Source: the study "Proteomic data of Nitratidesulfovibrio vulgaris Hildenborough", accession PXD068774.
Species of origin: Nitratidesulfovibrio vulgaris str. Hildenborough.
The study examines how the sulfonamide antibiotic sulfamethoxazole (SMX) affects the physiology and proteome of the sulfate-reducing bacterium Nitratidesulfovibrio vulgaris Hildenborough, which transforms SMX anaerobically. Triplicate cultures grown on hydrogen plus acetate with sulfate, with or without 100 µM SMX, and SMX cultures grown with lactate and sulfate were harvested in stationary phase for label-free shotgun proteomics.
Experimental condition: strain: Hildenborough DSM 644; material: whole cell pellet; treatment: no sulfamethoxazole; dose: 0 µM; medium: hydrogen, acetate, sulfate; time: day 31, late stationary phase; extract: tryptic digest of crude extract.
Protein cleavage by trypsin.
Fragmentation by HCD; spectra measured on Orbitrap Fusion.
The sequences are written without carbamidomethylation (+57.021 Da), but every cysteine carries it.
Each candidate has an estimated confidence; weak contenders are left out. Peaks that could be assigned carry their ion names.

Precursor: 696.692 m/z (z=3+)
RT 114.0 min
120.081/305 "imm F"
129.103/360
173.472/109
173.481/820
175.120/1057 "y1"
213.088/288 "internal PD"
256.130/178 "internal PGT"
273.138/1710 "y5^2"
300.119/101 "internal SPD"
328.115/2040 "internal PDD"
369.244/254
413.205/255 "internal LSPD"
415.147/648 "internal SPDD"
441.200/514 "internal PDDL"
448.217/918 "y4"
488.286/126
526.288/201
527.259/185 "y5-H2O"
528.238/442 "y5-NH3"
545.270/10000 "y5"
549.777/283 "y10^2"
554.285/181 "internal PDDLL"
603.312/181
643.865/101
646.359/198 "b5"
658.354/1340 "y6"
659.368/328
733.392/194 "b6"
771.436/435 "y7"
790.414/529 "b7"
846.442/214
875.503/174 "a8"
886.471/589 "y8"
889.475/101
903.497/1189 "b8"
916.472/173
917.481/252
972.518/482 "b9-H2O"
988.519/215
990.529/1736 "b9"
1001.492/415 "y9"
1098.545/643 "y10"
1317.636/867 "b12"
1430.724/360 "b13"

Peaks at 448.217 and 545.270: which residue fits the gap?
The separation is 97.053, consistent with proline (P) at residue mass 97.053.

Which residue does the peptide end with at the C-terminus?
Arginine (R)

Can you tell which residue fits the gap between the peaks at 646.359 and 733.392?
With a residue mass of 87.032, serine (S) matches the gap of 87.033.

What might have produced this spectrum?
KLFEQSGLSPDDLLPGTDR - firm, 99%